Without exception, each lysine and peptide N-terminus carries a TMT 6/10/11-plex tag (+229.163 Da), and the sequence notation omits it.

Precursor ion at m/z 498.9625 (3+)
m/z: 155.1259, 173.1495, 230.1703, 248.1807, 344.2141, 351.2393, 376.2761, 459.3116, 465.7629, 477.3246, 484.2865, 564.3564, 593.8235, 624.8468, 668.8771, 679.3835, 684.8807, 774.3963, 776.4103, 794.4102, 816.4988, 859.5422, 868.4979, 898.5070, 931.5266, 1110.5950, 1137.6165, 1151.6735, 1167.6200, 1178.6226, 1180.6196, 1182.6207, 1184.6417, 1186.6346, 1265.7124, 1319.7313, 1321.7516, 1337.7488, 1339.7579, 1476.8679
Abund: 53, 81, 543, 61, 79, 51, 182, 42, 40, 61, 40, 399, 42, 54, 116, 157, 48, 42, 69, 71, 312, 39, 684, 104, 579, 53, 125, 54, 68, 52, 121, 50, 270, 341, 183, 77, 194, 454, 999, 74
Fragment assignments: 376.2761: y1 | 477.3246: y2 | 564.3564: y3 | 679.3835: y4 | 794.4102: y5 | 1151.6735: y6 | 344.2141: b1 | 351.2393: b2^2 | 816.4988: b3 | 931.5266: b4 | 459.3116: y2-H2O | 230.1703: tag ion
Hits:
1. NKDDSTK (0.99)
Molecular formula: C55[13C]12H114N13[15N]3O21
Calculated monoisotopic mass: 1493.8658 Da
Mass error: -0.1 ppm
Matched intensity: 36%
Bond coverage: 6 of 6
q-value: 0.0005
From protein: Prefoldin subunit 3 (VBP1, A0A8C0TD93)
Protein positions: 188-194
Organism: Canis lupus
Observed mass: 1493.866 Da
Residues whose order the peaks leave open: none

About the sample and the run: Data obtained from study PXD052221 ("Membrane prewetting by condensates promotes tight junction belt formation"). The biological material was derived from Canis lupus familiaris. Experimental condition: strain: MDCK-II. Peptides were produced with trypsin as the protease. Instrument for these spectra: Orbitrap Fusion Lumos.